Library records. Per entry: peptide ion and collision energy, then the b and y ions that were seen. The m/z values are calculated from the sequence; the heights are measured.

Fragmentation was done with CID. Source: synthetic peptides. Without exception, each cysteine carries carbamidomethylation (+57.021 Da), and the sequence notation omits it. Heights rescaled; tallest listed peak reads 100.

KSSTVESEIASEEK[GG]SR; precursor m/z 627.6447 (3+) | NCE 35
[216.134, 1] b2
[252.145, 1] b5++
[252.648, 4] y3++
[262.151, 17] y2
[317.169, 4] y4++
[360.182, 2] b7++
[381.691, 5] y5++
[404.214, 4] b4
[424.703, 6] b8++
[425.207, 33] y6++
[460.725, 30] y7++
[481.245, 7] b9++
[503.282, 11] b5
[504.289, 48] y3
[516.764, 14] b10++
[517.267, 14] y8++
[560.280, 7] b11++
[632.325, 5] b6
[633.331, 31] y4
[689.323, 3] b13++
[689.826, 11] y11++
[719.357, 8] b7
[739.360, 10] y12++
[762.374, 43] y5
[789.884, 5] y13++
[810.392, 25] b14++
[833.400, 14] y14++
[848.400, 59] b8
[849.406, 100] y6
[853.908, 15] b15++
[876.916, 25] y15++
[920.443, 42] y7
[961.484, 30] b9
[1032.521, 24] b10
[1033.527, 15] y8
[1119.553, 3] b11
[1248.595, 2] b12
[1377.638, 2] b13
[1378.645, 1] y11

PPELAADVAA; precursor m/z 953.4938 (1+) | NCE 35
[324.155, 6] b3
[437.239, 14] b4
[508.277, 18] b5
[579.314, 32] b6
[630.346, 3] y7
[694.341, 100] b7
[793.409, 62] b8
[856.441, 5] y9
[864.446, 61] b9

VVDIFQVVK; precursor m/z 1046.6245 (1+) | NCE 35
[314.171, 9] b3
[345.250, 6] y3
[427.255, 19] b4
[473.308, 15] y4
[574.324, 25] b5
[620.377, 34] y5
[702.382, 95] b6
[733.461, 82] y6
[801.451, 100] b7
[848.488, 20] y7
[900.519, 24] b8
[947.556, 4] y8

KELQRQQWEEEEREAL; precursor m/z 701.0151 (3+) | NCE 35
[258.145, 1] b2
[371.229, 1] b3
[392.227, 2] b6++
[456.257, 4] b7++
[488.283, 6] y4
[499.287, 1] b4
[549.296, 5] b8++
[613.817, 10] b9++
[617.325, 14] y5
[655.389, 4] b5
[678.339, 6] b10++
[742.860, 11] b11++
[746.368, 12] y6
[783.447, 3] b6
[801.879, 15] y12++
[807.381, 5] b12++
[865.908, 21] y13++
[875.411, 21] y7
[885.432, 4] b13++
[911.506, 3] b7
[922.450, 100] y14++
[949.953, 5] b14++
[985.472, 10] b15++
[986.972, 66] y15++
[1004.453, 15] y8
[1190.532, 7] y9

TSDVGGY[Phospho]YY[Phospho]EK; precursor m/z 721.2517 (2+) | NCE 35
[276.155, 2] y2
[304.114, 15] b3
[403.182, 9] b4
[460.204, 5] b5
[463.143, 2] y5++
[491.653, 2] y6++
[517.225, 4] b6
[519.185, 7] y3
[520.164, 9] y7++
[569.698, 10] y8++
[627.212, 15] y9++
[670.728, 4] y10++
[682.248, 38] y4
[760.255, 5] b7
[923.318, 2] b8
[925.278, 9] y5
[982.299, 22] y6
[1039.321, 100] y7
[1138.389, 10] y8
[1166.348, 3] b9
[1253.416, 6] y9
[1295.391, 6] b10

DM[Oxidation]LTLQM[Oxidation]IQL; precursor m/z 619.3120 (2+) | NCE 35
[260.160, 55] y2
[263.070, 10] b2
[373.245, 40] y3
[376.154, 30] b3
[477.201, 40] b4
[520.280, 75] y4
[590.285, 75] b5
[648.339, 85] y5
[718.344, 90] b6
[761.423, 25] y6
[862.470, 40] y7
[865.379, 60] b7
[975.554, 10] y8
[978.463, 100] b8
[1106.522, 15] b9